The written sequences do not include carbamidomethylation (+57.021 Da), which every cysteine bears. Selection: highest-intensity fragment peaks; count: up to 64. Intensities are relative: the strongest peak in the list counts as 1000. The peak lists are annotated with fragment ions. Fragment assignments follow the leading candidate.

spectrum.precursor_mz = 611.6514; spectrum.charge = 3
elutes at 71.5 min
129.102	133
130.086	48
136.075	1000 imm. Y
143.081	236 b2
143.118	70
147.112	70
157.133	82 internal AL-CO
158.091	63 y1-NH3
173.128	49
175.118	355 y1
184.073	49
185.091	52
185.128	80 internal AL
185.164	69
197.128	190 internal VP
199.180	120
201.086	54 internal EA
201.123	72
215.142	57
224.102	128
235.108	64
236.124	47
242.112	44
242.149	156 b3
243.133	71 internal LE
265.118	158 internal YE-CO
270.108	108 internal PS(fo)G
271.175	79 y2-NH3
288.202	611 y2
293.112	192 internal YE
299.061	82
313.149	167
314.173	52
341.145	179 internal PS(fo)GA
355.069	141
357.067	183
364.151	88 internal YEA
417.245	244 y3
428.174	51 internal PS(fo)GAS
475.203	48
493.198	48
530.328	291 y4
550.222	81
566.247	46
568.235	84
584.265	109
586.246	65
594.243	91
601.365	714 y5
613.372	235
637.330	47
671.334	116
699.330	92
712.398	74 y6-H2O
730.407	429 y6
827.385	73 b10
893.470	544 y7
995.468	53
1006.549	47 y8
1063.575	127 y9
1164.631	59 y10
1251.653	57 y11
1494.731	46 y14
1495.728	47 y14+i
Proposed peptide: AAVPS(fo)GASTGIYEALELR
Confidence: fair
Also possible: AAVPSGAS(fo)TGIYEALELR, speculative
Localization is not certain.

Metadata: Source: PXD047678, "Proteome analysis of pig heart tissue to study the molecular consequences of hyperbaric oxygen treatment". organism=Sus scrofa domesticus. The sample: material: heart tissue (left ventricle); treatment: control (normobaric ventilation); extract: Triton X-100 insoluble pellet (myofilaments). Peptides were generated by digestion with trypsin. Which instrument and fragmentation? Q Exactive and HCD.